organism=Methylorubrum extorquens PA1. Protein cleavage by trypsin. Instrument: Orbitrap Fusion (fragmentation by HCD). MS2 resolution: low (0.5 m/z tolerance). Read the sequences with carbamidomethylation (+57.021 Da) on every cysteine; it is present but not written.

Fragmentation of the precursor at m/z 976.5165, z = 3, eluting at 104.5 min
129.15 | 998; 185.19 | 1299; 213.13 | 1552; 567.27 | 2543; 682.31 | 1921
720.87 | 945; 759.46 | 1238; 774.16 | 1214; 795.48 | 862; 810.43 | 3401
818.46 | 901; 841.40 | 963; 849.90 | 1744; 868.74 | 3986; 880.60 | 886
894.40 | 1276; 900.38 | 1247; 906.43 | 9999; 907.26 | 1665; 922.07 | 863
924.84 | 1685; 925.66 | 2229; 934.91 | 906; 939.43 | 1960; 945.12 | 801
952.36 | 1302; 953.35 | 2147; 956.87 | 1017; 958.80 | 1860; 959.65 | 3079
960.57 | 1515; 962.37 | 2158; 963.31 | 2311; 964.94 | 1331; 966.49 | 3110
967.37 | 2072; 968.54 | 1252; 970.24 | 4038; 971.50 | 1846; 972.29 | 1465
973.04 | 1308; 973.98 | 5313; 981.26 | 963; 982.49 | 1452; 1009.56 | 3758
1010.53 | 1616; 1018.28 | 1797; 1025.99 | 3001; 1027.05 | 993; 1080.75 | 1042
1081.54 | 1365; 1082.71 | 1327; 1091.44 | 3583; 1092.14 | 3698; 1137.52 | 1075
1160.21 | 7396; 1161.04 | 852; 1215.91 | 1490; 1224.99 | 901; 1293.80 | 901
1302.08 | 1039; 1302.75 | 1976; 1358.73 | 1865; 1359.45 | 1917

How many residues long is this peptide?
26 amino acid residues.

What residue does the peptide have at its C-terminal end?
That is arginine (R).

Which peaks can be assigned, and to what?
567.27 -> y5; 682.31 -> y6; 795.48 -> y7; 894.40 -> y8; 1009.56 -> y9; 1137.52 -> y10; 818.46 -> y14++; 924.84 -> y16++; 982.49 -> y17++; 1025.99 -> y18++; 1091.44 -> y19++; 1302.08 -> y23++; 213.13 -> b2; 185.19 -> a2; 1010.53 -> y9 isotope

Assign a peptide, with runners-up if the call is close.
IVLGVQHMSDLVQEQLKDVLDAYASR
Conf.: secure, 99%